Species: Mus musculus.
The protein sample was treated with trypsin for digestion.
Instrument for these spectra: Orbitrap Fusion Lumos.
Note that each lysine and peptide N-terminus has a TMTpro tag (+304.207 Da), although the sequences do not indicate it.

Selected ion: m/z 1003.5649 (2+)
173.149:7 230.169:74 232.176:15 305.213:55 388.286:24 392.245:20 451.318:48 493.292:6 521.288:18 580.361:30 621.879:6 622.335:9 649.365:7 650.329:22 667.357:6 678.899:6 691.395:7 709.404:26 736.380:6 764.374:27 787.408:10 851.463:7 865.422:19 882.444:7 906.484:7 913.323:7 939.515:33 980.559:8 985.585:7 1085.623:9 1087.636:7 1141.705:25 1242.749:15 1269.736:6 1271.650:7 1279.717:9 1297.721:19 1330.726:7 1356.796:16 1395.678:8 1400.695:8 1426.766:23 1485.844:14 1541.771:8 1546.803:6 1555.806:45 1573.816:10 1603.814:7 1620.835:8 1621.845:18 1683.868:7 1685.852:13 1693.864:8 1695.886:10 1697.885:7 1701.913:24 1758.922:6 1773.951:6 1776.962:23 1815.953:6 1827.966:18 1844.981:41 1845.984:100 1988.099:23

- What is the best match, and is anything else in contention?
  1. SEENTKEEK (confidence 0.99)

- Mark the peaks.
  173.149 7 unassigned
230.169 74 unassigned
232.176 15 unassigned
305.213 55 cleaved tag
388.286 24 unassigned
392.245 20 b1
451.318 48 y1
493.292 6 a2
521.288 18 b2
580.361 30 y2
621.879 6 y5^2
622.335 9 a3
649.365 7 b6^2
650.329 22 b3
667.357 6 unassigned
678.899 6 y6^2
691.395 7 y3-18
709.404 26 y3
736.380 6 a4
764.374 27 b4
787.408 10 unassigned
851.463 7 unassigned
865.422 19 b5
882.444 7 unassigned
906.484 7 unassigned
913.323 7 unassigned
939.515 33 unassigned
980.559 8 unassigned
985.585 7 unassigned
1085.623 9 unassigned
1087.636 7 unassigned
1141.705 25 y4
1242.749 15 y5
1269.736 6 unassigned
1271.650 7 unassigned
1279.717 9 b6-18
1297.721 19 b6
1330.726 7 unassigned
1356.796 16 y6
1395.678 8 unassigned
1400.695 8 unassigned
1426.766 23 b7
1485.844 14 y7
1541.771 8 unassigned
1546.803 6 unassigned
1555.806 45 b8
1573.816 10 unassigned
1603.814 7 unassigned
1620.835 8 unassigned
1621.845 18 unassigned
1683.868 7 unassigned
1685.852 13 unassigned
1693.864 8 unassigned
1695.886 10 unassigned
1697.885 7 unassigned
1701.913 24 unassigned
1758.922 6 unassigned
1773.951 6 unassigned
1776.962 23 unassigned
1815.953 6 unassigned
1827.966 18 unassigned
1844.981 41 unassigned
1845.984 100 unassigned
1988.099 23 unassigned

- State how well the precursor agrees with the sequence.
  +0.2 ppm, based on a calculated m/z of 1003.5647.